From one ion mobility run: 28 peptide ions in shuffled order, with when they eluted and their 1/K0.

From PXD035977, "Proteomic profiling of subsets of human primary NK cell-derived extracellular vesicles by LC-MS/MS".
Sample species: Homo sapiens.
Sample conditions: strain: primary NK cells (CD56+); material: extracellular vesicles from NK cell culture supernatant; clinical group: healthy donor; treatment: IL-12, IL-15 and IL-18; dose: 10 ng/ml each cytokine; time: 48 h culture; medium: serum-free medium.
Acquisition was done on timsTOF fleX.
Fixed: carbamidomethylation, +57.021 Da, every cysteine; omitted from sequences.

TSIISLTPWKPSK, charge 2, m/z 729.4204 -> 1/K0 1.036, RT 30.1 min
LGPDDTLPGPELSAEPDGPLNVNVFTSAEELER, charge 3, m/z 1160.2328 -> 1/K0 1.139, RT 56.0 min
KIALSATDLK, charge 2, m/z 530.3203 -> 1/K0 0.868, RT 11.6 min
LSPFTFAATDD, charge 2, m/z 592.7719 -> 1/K0 0.865, RT 41.5 min
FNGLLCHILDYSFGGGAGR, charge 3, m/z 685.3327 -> 1/K0 0.941, RT 48.1 min
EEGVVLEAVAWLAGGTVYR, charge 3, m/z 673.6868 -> 1/K0 0.994, RT 60.5 min
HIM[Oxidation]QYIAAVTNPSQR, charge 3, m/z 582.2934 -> 1/K0 0.852, RT 20.7 min
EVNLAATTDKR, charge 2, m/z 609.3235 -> 1/K0 0.915, RT 9.5 min
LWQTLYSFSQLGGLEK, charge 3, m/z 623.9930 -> 1/K0 0.896, RT 49.4 min
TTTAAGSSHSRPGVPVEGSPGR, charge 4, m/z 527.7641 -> 1/K0 0.868, RT 8.9 min
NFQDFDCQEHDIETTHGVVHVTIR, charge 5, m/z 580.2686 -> 1/K0 0.860, RT 26.3 min
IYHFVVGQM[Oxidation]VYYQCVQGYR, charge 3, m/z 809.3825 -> 1/K0 0.945, RT 30.5 min
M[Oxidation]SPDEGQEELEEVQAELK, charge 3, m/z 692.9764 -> 1/K0 0.932, RT 33.7 min
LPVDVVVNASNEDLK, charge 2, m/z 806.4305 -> 1/K0 1.064, RT 31.3 min
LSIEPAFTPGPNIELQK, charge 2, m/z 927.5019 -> 1/K0 1.118, RT 38.8 min
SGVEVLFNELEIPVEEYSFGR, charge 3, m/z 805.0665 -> 1/K0 1.009, RT 59.3 min
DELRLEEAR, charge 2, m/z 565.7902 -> 1/K0 0.894, RT 9.5 min
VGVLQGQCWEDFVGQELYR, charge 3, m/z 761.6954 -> 1/K0 0.980, RT 49.5 min
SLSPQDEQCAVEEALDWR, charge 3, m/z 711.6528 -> 1/K0 0.947, RT 43.5 min
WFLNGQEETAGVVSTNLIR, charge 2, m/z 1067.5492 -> 1/K0 1.181, RT 43.6 min
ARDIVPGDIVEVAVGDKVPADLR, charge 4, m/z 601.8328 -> 1/K0 0.923, RT 38.9 min
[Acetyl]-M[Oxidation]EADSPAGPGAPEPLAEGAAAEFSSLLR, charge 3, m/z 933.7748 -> 1/K0 1.154, RT 59.5 min
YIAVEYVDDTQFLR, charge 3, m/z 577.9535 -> 1/K0 0.858, RT 40.1 min
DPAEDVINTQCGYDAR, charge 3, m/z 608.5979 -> 1/K0 0.862, RT 23.2 min
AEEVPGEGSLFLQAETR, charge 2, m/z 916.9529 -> 1/K0 1.110, RT 32.8 min
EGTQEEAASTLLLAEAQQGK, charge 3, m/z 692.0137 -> 1/K0 1.002, RT 31.9 min
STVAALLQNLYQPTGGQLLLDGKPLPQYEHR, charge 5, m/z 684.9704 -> 1/K0 0.942, RT 49.6 min
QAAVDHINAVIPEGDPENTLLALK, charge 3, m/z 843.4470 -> 1/K0 1.000, RT 41.6 min